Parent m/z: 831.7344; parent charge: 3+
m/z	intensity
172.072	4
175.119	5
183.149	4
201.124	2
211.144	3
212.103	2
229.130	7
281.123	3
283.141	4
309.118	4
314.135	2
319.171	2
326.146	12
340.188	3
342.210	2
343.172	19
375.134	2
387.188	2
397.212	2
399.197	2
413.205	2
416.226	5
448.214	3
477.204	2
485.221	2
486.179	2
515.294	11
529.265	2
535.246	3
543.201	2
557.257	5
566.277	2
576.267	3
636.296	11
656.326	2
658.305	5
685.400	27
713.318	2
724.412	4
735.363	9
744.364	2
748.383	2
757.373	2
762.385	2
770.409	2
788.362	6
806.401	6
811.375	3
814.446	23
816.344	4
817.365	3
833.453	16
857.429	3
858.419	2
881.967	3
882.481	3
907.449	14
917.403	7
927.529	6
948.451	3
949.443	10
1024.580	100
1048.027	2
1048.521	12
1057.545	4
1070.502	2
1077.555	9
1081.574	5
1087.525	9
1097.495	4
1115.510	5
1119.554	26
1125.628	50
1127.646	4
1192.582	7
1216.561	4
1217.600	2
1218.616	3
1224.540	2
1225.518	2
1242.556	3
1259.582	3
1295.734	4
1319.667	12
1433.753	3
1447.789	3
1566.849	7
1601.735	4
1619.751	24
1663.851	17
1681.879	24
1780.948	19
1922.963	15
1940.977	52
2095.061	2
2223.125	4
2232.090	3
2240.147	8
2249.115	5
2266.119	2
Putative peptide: VTETYPANPNGSANGITAVTSESGR (probable)
Modifications: none; Calculated mass: 2492.1779 Da; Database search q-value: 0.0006; Source protein: Phosphoribosylformylglycinamidine synthase (purL, A0A330GIM3); Species: Enterobacter cloacae
Annotation:
175.119,y1
319.171,y3
448.214,y4
535.246,y5
636.296,y6
735.363,y7
806.401,y8
907.449,y9
1077.555,y11
201.124,b2
413.205,b4-H2O
576.267,b5-H2O
744.364,b7-H2O

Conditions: This one is from Enterobacter cloacae. Recorded for this sample: strain: ATCC 23355; material: cell lysate; extract: streptavidin enrichment of click-labelled proteins. The digestion used trypsin. Instrument for these spectra: Q Exactive Plus. Fragment peaks have been charge-reduced to 1+ wherever their charge could be determined.